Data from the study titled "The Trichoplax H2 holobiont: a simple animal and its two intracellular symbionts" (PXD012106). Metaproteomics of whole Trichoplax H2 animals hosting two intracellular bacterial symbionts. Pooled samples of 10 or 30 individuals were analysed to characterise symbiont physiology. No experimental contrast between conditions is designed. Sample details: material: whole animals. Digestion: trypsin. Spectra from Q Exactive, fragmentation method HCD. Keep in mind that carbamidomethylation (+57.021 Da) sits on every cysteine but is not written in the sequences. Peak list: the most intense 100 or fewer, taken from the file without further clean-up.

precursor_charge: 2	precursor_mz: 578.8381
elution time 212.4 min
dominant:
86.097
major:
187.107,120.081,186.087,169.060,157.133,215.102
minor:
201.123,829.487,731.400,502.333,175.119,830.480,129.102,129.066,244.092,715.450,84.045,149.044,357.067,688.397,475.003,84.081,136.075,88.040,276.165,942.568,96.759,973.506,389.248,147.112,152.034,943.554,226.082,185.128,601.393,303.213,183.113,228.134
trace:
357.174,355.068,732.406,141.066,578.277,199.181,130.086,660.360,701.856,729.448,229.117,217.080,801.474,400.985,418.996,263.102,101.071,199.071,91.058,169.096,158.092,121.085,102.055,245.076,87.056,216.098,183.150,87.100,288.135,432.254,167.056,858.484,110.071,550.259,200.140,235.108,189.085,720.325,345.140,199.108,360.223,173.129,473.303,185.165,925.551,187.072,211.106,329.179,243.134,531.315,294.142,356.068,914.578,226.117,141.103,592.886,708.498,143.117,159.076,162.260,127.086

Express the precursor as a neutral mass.
1155.662 Da, i.e. (m/z − 1.00728) × 2.

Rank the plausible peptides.
DVINNVLITR
Match confidence: almost certain

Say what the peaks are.
mz,ion
175.119,y1
276.165,y2
389.248,y3
502.333,y4
601.393,y5
715.450,y6
829.487,y7
942.568,y8
215.102,b2
158.092,y1-NH3
925.551,y8-NH3
88.040,a1
187.107,a2
86.097,imm L/I
87.056,imm N
87.100,imm L/I isotope

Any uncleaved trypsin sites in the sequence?
None.

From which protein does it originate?
peptidylprolyl isomerase (TRIADDRAFT_50446, B3S1E9, Trichoplax adhaerens), residues 60 to 69.

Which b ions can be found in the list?
b2.